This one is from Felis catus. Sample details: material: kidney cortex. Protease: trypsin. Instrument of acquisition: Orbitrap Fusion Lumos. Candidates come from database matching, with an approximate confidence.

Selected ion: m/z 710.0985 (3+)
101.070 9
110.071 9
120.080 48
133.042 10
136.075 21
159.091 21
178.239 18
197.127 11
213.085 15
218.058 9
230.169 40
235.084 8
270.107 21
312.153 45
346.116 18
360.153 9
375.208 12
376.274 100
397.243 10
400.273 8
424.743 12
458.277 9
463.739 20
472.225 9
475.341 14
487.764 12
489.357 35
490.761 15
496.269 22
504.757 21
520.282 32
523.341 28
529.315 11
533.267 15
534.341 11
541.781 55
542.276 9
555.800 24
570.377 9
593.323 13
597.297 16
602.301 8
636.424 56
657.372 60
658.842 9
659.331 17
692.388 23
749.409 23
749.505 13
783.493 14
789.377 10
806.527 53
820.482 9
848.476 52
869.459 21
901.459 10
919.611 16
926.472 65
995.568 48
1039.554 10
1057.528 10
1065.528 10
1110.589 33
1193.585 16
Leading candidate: (tmt)-AVQ(deam)QPDGLAVLGIFLK(tmt)
Chance of being right: 95%
Other possibilities: none in contention
Molecular formula: C94[13C]8H168N20[15N]2O26; Intensity explained: 42%; Backbone bonds with an ion: 13 of 15; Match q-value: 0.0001; Species: Felis catus; Neutral mass: 2127.274 Da
Peak assignments: 376.27 is y(1), 489.36 is y(2), 636.42 is y(3), 749.51 is y(4), 806.53 is y(5), 919.61 is y(6), 400.27 is b(2), 529.32 is b(3), 657.37 is b(4), 869.46 is b(6), 926.47 is b(7), 1039.55 is b(8), 1110.59 is b(9), 270.11 is PDG internal, 101.07 is imm. Q, 120.08 is imm. F, 230.17 is cleaved tag